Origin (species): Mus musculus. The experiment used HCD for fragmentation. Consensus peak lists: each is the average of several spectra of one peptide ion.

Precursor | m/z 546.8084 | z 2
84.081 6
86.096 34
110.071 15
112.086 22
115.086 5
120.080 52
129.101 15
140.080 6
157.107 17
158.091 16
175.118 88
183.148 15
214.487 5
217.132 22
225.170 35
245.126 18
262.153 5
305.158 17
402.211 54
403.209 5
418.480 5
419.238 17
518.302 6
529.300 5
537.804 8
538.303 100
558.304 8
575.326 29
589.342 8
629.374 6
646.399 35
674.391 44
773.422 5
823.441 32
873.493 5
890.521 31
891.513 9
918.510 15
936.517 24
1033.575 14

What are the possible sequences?
RDFVRMLR [99%]

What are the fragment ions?
175.118 = y1 | 419.238 = y3 | 575.326 = y4 | 936.517 = y7 | 674.391 = b5 | 403.209 = b6²⁺ | 918.510 = b7 | 157.107 = y1-H2O | 158.091 = y1-NH3 | 402.211 = y3-NH3 | 558.304 = y4-NH3 | 537.804 = precursor-H2O²⁺ | 538.303 = precursor-NH3²⁺ | 217.132 = int(ML-CO) | 245.126 = int(ML) | 86.096 = Imm-L/I | 112.086 = Imm-R-NH3 | 120.080 = Imm-F

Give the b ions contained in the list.
b5, b6 and b7.

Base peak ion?
Ion: precursor-NH3²⁺. m/z: 538.303. Corresponds to the whole peptide after loss of ammonia.